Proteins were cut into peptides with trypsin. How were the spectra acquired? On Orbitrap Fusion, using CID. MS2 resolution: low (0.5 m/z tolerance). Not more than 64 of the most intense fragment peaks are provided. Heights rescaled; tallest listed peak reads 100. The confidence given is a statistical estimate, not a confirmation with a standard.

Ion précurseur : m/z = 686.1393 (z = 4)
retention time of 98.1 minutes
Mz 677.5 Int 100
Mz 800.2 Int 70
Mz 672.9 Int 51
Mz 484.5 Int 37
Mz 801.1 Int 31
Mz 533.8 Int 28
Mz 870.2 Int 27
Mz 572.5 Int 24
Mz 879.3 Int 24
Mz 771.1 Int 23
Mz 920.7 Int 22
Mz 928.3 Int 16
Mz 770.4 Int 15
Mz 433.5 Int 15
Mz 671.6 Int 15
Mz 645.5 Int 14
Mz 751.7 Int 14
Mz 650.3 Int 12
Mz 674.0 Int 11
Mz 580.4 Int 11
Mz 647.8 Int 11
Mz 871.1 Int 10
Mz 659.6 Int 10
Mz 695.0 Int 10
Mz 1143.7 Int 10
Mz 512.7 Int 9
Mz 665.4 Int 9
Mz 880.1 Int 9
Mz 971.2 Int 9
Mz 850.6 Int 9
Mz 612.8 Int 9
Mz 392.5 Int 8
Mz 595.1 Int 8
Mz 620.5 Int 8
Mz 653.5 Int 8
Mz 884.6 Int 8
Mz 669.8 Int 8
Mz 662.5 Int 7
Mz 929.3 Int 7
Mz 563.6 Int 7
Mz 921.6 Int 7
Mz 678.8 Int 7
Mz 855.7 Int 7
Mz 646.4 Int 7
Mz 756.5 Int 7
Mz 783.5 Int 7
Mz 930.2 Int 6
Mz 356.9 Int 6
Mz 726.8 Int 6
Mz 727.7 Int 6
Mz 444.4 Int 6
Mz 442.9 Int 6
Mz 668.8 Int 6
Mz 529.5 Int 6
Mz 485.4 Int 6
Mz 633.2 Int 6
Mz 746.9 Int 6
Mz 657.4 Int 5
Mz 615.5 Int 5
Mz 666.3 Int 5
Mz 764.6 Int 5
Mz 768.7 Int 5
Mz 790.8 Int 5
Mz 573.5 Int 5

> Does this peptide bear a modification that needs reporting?
Yes, it is modified: a TMT 6/10/11-plex tag on the N-terminus, methylation on R16 and a TMT 6/10/11-plex tag on K23.

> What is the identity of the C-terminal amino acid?
Lysine [K].

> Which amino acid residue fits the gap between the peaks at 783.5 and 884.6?
The residue matching the gap of 101.1 is threonine (T), residue mass 101.0.

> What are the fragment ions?
433.5 [y_2], 444.4 [y_7++], 529.5 [y_8++], 533.8 [y_13+++], 572.5 [b_10++], 595.1 [y_9++], 645.5 [y_10++], 677.5 [b_12++], 695.0 [y_11++], 751.7 [y_12++], 783.5 [b_6], 800.2 [y_13++], 850.6 [y_14++], 879.3 [y_15++], 884.6 [b_7], 920.7 [y_16-H2O++], 928.3 [b_16++], 971.2 [y_17-H2O++], 1143.7 [b_10]

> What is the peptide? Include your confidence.
  (tmt)-VTGPQATTGTPLVTMR(me)PASQAGK(tmt) (85%)